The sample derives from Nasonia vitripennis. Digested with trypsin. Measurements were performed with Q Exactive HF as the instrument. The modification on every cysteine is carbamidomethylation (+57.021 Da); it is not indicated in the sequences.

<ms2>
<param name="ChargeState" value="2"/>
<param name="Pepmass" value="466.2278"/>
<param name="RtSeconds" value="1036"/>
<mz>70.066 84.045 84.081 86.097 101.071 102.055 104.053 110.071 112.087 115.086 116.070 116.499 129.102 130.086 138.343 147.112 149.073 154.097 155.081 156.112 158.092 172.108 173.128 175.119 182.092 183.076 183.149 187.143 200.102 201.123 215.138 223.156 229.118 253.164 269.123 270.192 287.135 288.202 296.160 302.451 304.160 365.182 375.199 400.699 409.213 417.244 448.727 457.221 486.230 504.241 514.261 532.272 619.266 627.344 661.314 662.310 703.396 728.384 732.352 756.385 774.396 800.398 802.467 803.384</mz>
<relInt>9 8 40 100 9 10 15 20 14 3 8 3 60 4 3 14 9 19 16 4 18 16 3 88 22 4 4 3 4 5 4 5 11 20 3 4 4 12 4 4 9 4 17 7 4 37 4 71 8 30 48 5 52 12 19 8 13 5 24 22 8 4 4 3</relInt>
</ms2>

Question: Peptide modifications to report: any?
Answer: No, none.

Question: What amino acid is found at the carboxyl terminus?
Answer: Arginine, R.

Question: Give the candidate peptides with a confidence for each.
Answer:
1) QALDEAER - secure

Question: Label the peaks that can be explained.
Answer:
86.097 → immonium L/I
175.119 → y1+
457.221 → p-H2O++
619.266 → y5+
504.241 → y4+
732.352 → y6+
182.092 → b2-H2O+
158.092 → y1-NH3+
375.199 → y3+
172.108 → a2+
112.087 → immonium R-NH3
229.118 → internal-LD
102.055 → immonium E
101.071 → a1+
304.160 → y2+
486.230 → y4-H2O+
84.045 → immonium E-H2O
201.123 → internal-LD-CO
200.102 → b2+
183.076 → b2-NH3+
287.135 → y2-NH3+
296.160 → b3-NH3+
803.384 → y7+

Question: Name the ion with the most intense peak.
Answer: m/z: 86.097 | Ion: immonium L/I | Description: the immonium ion of leucine or isoleucine

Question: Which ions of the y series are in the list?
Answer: y1, y2, y3, y4, y5, y6 and y7.